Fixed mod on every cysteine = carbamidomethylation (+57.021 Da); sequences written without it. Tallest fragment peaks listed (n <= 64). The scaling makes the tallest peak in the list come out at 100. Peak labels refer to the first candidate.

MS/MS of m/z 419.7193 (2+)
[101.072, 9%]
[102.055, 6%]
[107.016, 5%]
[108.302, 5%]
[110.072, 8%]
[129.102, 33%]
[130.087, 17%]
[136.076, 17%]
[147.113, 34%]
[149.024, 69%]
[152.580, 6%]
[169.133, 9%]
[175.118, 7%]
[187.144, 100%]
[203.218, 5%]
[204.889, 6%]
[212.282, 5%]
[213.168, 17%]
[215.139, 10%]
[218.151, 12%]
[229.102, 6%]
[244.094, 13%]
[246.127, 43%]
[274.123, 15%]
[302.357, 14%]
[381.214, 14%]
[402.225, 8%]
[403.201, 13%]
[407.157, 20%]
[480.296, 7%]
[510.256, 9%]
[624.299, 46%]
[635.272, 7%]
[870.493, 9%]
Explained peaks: {"147.113": "y1 +K", "218.151": "y2 +A", "381.214": "y3 +Y", "510.256": "y4 +E", "624.299": "y5 +N", "215.139": "b2 +TL", "129.102": "y1-H2O", "130.087": "y1-NH3", "187.144": "a2", "244.094": "internal NE", "407.157": "internal NEY", "102.055": "imm. E", "136.076": "imm. Y"}
Ranking:
* TLNEYAK (confidence 99%)
PTMs: none
Chemical formula: C37H59N9O13
Calculated mass: 837.4232 Da
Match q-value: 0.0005
Precursor neutral mass: 837.424 Da

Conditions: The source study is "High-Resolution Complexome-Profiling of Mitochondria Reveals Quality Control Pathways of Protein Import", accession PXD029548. The sample material stems from Saccharomyces cerevisiae. Sample conditions: material: isolated mitochondria; extract: digitonin-solubilised protein complexes, blue native gel slice; fraction: gel slice 113. Proteins were digested with trypsin. These spectra were measured on Orbitrap Exploris 480.